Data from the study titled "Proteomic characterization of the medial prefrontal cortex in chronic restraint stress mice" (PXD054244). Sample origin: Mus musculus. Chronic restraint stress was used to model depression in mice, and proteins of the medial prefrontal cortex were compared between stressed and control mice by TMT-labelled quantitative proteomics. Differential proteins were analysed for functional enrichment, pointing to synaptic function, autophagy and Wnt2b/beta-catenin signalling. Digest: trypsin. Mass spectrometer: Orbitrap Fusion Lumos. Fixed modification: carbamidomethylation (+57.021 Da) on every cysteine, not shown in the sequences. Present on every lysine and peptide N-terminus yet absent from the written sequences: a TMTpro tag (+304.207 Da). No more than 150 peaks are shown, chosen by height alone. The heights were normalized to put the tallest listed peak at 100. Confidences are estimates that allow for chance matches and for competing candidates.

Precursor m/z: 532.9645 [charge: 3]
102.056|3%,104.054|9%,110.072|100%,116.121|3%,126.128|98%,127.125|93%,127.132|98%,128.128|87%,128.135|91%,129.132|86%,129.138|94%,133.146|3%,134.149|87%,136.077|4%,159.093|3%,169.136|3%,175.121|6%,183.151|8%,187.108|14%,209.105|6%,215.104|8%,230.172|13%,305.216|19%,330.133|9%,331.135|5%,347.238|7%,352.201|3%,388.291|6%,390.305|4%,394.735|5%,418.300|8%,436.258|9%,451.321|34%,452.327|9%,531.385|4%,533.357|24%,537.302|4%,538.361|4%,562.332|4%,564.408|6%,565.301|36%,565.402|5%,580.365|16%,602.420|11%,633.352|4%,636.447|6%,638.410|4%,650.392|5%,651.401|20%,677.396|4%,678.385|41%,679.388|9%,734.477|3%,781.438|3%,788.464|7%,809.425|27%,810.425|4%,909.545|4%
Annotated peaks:
- 110.072: immonium H
- 126.128: tag reporter
- 127.132: tag reporter
- 129.138: tag reporter
- 127.125: tag reporter
- 128.135: tag reporter
- 134.149: tag reporter
- 128.128: tag reporter
- 129.132: tag reporter
- 678.385: b3
- 565.301: b2
- 451.321: y1
- 809.425: b4
- 651.401: y3
- 305.216: whole tag
- 580.365: y2
- 436.258: b1
- 452.327: y1 M+1
- 104.054: immonium M
- 679.388: b3 M+1
- 788.464: y4
- 209.105: int HA
- 394.735: y4^2
- 650.392: a3
- 537.302: a2
- 810.425: b4 M+1
- 102.056: immonium E
- 133.146: tag reporter
Sequence: MELMHAEK, confident, 99%
Molecular formula: C57[13C]14H119N13[15N]4O19S2
Theoretical neutral mass: 1595.8661 Da
Precursor error: +3.5 ppm
Share of listed intensity explained: 85%
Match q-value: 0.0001
Observed mass: 1595.872 Da
Residues whose order the peaks leave open: none